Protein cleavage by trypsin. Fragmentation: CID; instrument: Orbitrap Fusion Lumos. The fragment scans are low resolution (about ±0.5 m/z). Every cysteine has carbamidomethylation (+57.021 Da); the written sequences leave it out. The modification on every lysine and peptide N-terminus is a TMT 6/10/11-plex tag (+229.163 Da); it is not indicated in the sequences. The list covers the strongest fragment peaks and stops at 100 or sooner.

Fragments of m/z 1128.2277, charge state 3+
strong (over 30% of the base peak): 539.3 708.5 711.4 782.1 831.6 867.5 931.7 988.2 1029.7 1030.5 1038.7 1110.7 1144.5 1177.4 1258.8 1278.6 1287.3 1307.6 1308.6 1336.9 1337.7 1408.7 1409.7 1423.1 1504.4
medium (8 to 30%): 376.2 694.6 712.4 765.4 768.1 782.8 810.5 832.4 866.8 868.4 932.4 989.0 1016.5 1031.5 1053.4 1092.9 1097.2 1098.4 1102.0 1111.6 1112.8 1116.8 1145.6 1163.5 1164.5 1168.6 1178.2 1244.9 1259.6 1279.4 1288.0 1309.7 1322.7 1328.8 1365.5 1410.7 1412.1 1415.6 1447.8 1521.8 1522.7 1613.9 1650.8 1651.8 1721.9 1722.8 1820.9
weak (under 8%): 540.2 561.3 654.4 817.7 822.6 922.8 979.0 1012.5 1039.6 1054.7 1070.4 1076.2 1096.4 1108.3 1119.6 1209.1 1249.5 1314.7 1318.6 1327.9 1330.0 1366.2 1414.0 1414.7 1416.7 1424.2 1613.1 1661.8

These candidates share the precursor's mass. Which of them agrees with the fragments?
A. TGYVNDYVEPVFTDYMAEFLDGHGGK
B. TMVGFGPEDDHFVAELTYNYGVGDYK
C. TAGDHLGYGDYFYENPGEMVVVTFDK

Option B. b and y ions matched in the spectrum: 6 for A, 40 for B and 8 for C.

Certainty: 0.99
What each peak is:
376.2,y1
539.3,y2
540.2,y2 M+1
561.3,b3
654.4,y3
708.5,b11 2+
711.4,y4
712.4,y4 M+1
765.4,b5
782.1,b12 2+
810.5,y5
831.6,b13 2+
867.5,y6
868.4,y6 M+1
931.7,b15 2+
979.0,b16-H2O 2+
988.2,b16 2+
1029.7,b17-H2O 2+
1038.7,b17 2+
1053.4,y16 2+
1102.0,y17-NH3 2+ or y17-H2O 2+
1110.7,y17 2+
1144.5,y8
1163.5,b9
1164.5,b9 M+1
1177.4,b19 2+
1249.5,b20-H2O 2+
1258.8,b20 2+
1278.6,b10
1279.4,b10 M+1
1287.3,b21 2+
1307.6,y9
1308.6,y9 M+1
1336.9,b22 2+
1365.5,b23 2+
1408.7,y10
1409.7,y10 M+1
1412.1,y23 2+
1415.6,b11
1416.7,b11 M+1
1423.1,b24 2+
1504.4,b25 2+
1521.8,y11
1522.7,y11 M+1
1650.8,y12
1651.8,y12 M+1
1661.8,b13
1721.9,y13
1722.8,y13 M+1
1820.9,y14